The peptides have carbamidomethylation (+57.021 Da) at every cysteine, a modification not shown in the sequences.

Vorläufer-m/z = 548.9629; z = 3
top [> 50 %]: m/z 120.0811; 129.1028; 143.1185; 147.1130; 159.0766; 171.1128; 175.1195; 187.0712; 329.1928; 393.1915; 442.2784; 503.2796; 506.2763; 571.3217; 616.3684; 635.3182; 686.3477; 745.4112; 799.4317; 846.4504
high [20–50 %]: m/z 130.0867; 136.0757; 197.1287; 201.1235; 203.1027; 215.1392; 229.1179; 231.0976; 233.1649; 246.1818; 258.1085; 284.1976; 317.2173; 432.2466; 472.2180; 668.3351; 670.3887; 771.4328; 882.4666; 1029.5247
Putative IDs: {"DAERLTLTELADAVK": "99%"}
Calculated mass: 1643.8730 Da
Share of listed intensity explained: 60%
Bond coverage: 11 of 14
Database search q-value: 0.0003
Order not shown by the fragments: D1-A2, E3-R4, L5-T6
Peak labels:
* 129.1028 = y1-H2O
* 130.0867 = y1-NH3
* 147.1130 = y1
* 159.0766 = a2
* 187.0712 = b2
* 197.1287 = int(LT-H2O)
* 203.1027 = int(TE-CO)
* 215.1392 = int(LT)
* 231.0976 = int(TE)
* 246.1818 = y2
* 258.1085 = int(ADA)
* 317.2173 = y3
* 432.2466 = y4
* 472.2180 = b4
* 503.2796 = y5
* 616.3684 = y6
* 668.3351 = b6-H2O
* 686.3477 = b6
* 745.4112 = y7
* 771.4328 = a7
* 799.4317 = b7
* 846.4504 = y8
* 882.4666 = b8-H2O
* 1029.5247 = b9
Probable co-eluting peptide: VALLNAAEEVELAM(+15.99)R (3+), giving b2 171.1128, y1 175.1195, b3 284.1976, y3 393.1915, y4 506.2763, y5 635.3182

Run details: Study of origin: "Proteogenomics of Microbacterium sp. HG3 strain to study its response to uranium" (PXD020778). This one is from Microbacterium sp. Sample details: strain: HG3. Proteins were cut into peptides with trypsin. The mass spectrometer used for acquisition was Q Exactive HF.